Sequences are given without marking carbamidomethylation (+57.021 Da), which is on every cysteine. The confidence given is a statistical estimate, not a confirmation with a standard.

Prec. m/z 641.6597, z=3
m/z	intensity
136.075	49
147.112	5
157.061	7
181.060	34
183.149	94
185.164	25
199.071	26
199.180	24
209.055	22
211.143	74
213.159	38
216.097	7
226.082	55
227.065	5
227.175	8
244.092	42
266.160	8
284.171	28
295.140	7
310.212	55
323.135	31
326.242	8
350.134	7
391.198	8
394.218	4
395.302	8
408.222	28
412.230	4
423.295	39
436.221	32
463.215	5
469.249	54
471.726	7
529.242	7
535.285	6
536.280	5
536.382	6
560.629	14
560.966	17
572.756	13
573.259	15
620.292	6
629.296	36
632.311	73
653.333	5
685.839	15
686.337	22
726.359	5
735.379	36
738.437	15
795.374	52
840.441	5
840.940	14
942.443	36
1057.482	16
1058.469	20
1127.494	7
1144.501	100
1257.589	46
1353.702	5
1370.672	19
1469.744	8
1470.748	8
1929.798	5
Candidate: ENPIVLLSDFYYGQHK (75%); ENPIVLLSN(deam)FYYGQHK (10%)
Identified fragments under the best match: 147.112 is y1; 284.171 is y2; 412.230 is y3; 469.249 is y4; 632.311 is y5; 795.374 is y6; 942.443 is y7; 471.726 is y7^2+; 1057.482 is y8; 529.242 is y8^2+; 1144.501 is y9; 572.756 is y9^2+; 1257.589 is y10; 629.296 is y10^2+; 1370.672 is y11; 685.839 is y11^2+; 1469.744 is y12; 735.379 is y12^2+; 840.441 is y14^2+; 560.629 is y14^3+; 244.092 is b2; 266.160 is y2-18; 394.218 is y3-18; 463.215 is y7-17^2+; 620.292 is y10-18^2+; 726.359 is y12-18^2+; 226.082 is b2-18; 227.065 is b2-17; 323.135 is b3-18; 436.221 is b4-18; 535.285 is b5-18; 216.097 is a2; 183.149 is internal-PI-28; 185.164 is internal-IV-28; 199.180 is internal-LL-28; 211.143 is internal-PI; 213.159 is internal-IV; 227.175 is internal-LL; 310.212 is internal-PIV; 326.242 is internal-IVL; 350.134 is internal-SDF; 423.295 is internal-PIVL; 536.382 is internal-PIVLL; 136.075 is imm(Y); 560.966 is y14^3+ M+1; 573.259 is y9^2+ M+1; 686.337 is y11^2+ M+1; 1470.748 is y12 M+1

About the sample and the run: Species: Homo sapiens. Sample conditions: strain: K562; treatment: none (nuclear proteome); extract: nuclear extract, FASP digest; method: label-free, SAX fractionation; fraction: SAX pH 4. The technique used to fragment the peptides was HCD.